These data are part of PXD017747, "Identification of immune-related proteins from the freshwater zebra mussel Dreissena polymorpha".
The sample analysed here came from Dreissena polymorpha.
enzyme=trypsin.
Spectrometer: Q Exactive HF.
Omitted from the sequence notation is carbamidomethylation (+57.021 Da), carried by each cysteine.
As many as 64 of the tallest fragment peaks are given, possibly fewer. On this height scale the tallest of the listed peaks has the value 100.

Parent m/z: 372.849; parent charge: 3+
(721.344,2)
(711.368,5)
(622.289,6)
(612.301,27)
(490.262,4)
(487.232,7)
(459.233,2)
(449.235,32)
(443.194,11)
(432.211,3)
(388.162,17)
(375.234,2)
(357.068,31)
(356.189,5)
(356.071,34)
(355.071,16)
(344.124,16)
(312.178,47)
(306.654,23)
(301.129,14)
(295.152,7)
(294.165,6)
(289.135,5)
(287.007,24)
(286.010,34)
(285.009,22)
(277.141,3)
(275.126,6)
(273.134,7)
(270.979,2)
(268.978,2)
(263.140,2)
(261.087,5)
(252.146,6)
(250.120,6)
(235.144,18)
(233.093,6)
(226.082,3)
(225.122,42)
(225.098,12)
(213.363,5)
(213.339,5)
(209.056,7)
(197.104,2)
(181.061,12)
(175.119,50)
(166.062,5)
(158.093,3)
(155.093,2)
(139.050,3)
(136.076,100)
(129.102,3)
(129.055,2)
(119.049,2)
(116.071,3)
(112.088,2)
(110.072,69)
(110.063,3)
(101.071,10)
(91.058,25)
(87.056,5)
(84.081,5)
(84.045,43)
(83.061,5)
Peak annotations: [(175.12, "y(1) +R"), (312.18, "y(2) +H"), (449.24, "y(3) +H"), (225.12, "y(3)^2"), (612.30, "y(4) +Y"), (306.65, "y(4)^2"), (711.37, "y(5) +V"), (356.19, "y(5)^2"), (158.09, "y(1)-17"), (294.17, "y(2)-18"), (295.15, "y(2)-17"), (432.21, "y(3)-17"), (225.10, "b(2)-18"), (226.08, "b(2)-17"), (388.16, "b(3)-18"), (487.23, "b(4)-18"), (101.07, "a(1)"), (235.14, "int. YV-28"), (263.14, "int. YV"), (273.13, "int. YH-28"), (275.13, "int. HH"), (301.13, "int. YH"), (84.05, "imm Q-17"), (87.06, "imm N"), (110.07, "imm H"), (112.09, "imm R-17"), (136.08, "imm Y")]
Putative peptide: QNYVYHHR (0.99)
Monoisotopic mass: 1115.5261 Da | Intensity explained: 63% | Bonds covered: 5 of 7 | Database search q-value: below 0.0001 | From protein: Dyp-type peroxidase C-terminal domain-containing protein (DPMN_065845, A0A9D4BSD4) | Organism: Dreissena polymorpha | Order taken from the database: Q1-Y3